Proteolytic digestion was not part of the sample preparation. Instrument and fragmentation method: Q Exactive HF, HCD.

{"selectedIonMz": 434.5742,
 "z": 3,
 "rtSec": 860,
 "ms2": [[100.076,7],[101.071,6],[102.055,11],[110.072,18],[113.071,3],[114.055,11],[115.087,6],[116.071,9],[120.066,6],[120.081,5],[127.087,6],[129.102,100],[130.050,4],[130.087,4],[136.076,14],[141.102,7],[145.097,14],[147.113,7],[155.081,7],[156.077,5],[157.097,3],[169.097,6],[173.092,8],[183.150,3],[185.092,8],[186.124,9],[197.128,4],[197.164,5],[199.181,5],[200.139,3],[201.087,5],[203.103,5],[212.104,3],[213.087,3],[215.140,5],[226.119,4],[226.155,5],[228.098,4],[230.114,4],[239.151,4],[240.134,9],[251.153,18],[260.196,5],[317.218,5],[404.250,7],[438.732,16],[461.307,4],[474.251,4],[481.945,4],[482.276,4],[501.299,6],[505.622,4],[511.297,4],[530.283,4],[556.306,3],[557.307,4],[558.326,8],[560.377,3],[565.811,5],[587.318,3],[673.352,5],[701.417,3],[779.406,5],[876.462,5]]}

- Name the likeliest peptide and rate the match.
  - ATQKTVDGPSGKL (prob. 99%)

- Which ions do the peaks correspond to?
  101.071 (imm Q), 145.097 (a2), 155.081 (b2-H2O), 173.092 (b2), 251.153 (y5²⁺), 260.196 (y2), 317.218 (y3), 404.250 (y4), 501.299 (y5), 556.306 (y11-H2O²⁺), 558.326 (y6), 673.352 (y7)